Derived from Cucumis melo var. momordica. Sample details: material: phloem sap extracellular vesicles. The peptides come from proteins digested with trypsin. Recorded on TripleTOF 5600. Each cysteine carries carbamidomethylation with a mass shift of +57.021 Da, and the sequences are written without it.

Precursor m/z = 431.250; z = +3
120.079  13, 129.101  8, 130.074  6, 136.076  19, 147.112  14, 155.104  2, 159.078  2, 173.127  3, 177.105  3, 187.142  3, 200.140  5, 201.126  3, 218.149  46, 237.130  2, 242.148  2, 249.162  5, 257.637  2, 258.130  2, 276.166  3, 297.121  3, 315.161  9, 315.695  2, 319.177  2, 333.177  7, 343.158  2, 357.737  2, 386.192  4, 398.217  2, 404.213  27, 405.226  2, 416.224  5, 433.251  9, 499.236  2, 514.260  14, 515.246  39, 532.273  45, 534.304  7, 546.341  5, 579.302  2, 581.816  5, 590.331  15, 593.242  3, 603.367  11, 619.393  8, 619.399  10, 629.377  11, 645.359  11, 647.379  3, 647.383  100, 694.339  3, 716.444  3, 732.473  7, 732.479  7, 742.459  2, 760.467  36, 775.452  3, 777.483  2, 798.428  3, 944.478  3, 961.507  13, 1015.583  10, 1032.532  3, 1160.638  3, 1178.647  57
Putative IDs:
* LYRLTIQADAK, very high, 99%
Elemental formula: C58H98N16O17
Monoisotopic mass: 1290.7296 Da
Explained intensity: 78%
Backbone bonds with an ion: 10 of 10
From protein: Iron-sulfur binding oxidoreductase (E5676_scaffold202G002130, A0A5A7SHS8)
Position in protein: 74-84
Neutral mass: 1290.728 Da
Marked peaks: 129.101 y1-H2O; 136.076 imm(Y); 147.112 y1; 200.140 y2-H2O; 201.126 y2-NH3; 218.149 y2; 242.148 int(IQ); 249.162 a2; 257.637 y5-H2O^2; 258.130 y5-NH3^2; 315.161 y3-H2O; 333.177 y3; 404.213 y4; 416.224 b3-NH3; 433.251 b3; 514.260 y5-H2O; 515.246 y5-NH3; 532.273 y5; 534.304 int(YRLT); 546.341 b4; 619.393 a5; 629.377 b5-H2O; 645.359 y6; 647.383 b5; 732.473 a6; 742.459 b6-H2O; 760.467 b6; 1015.583 y9; 1160.638 y10-H2O; 1178.647 y10